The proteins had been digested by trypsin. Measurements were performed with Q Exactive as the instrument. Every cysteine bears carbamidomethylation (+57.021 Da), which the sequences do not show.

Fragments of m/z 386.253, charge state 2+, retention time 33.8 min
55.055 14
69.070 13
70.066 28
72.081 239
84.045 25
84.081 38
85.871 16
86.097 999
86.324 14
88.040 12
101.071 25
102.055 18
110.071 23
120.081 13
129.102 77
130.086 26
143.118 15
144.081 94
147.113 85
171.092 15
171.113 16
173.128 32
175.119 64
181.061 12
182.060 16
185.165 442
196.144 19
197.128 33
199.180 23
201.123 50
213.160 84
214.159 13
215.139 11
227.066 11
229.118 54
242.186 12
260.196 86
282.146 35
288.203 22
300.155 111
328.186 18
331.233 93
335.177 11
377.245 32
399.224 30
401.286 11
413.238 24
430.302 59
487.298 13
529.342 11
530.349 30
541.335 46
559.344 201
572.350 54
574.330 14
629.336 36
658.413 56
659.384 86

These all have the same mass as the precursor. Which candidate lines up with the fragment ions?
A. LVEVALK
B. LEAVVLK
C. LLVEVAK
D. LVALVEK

A = LVEVALK.

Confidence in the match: very strong
Fragment ions: {"86.097": "imm(L/I)", "185.165": "a2", "72.081": "imm(V)", "559.344": "y5", "300.155": "internal EVA", "331.233": "y3", "260.196": "y2", "147.113": "y1", "213.160": "b2", "129.102": "y1-H2O", "430.302": "y4", "658.413": "y6", "229.118": "internal VE", "201.123": "internal VE-CO", "541.335": "y5-H2O", "84.081": "imm(K-NH3)", "282.146": "internal EVA-H2O", "377.245": "prec-H2O²⁺", "399.224": "internal VEVA", "130.086": "y1-NH3", "84.045": "imm(E-H2O)", "413.238": "internal EVAL", "102.055": "imm(E)", "328.186": "internal VEV", "171.113": "internal VA", "143.118": "internal VA-CO", "242.186": "y2-H2O"}